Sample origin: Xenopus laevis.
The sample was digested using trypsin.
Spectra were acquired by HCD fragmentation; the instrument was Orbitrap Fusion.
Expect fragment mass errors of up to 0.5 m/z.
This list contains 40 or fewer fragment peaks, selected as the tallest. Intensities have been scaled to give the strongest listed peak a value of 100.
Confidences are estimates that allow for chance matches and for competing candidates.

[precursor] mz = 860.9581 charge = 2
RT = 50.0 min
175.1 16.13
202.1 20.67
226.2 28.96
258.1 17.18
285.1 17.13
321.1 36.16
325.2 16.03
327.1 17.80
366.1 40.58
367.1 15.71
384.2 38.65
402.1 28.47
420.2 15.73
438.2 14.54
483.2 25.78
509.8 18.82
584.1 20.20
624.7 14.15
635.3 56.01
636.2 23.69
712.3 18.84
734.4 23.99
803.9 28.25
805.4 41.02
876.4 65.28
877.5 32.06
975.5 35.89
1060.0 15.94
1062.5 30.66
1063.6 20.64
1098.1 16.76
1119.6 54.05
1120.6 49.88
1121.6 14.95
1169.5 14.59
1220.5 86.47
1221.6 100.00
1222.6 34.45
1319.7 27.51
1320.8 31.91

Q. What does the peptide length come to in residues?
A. Number of residues: 20.

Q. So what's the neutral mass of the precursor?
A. In daltons, 1719.902, from (m/z − 1.00728) × 2.

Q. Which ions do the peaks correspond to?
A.
321.1	y3+ +SSK
420.2	y4+ +V
635.3	y7+ +GSA
734.4	y8+ +V
805.4	y9+ +A
876.4	y10+ +A
975.5	y11+ +V
1062.5	y12+ +S
1119.6	y13+ +G
1220.5	y14+ +T
1319.7	y15+ +V
402.1	b5+
226.2	b3-H2O+
384.2	b5-H2O+
483.2	b6-H2O+
584.1	b7-H2O+
636.2	y7+ isotope
877.5	y10+ isotope
1063.6	y12+ isotope

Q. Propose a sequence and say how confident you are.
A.
  GSVSAVTGSVAAVGSAVSSK | 0.99

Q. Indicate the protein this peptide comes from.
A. Transmembrane protein 263-A (tmem263-a, Q640X6), residues 85 to 104.

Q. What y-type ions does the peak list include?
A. y3, y4, y7, y8, y9, y10, y11, y12, y13, y14 and y15.

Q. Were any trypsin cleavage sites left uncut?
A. There are none.